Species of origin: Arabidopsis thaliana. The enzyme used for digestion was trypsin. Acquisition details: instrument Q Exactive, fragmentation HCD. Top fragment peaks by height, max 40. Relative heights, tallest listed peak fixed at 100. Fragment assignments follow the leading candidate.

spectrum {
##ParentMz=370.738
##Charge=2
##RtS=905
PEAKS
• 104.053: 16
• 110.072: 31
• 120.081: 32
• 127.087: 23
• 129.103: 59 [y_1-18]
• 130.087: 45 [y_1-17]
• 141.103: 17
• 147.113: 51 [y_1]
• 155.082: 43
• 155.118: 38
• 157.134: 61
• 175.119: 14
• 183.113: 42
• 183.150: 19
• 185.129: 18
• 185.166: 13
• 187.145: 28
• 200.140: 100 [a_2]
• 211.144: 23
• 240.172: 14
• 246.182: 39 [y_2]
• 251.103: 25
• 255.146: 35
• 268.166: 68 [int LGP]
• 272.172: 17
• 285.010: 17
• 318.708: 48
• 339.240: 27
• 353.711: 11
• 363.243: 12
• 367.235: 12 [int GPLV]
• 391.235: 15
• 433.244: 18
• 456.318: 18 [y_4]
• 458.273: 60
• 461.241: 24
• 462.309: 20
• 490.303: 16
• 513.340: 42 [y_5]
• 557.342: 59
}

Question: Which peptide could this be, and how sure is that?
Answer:
1) NLGPLVK | 0.95

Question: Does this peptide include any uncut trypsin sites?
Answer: There are none.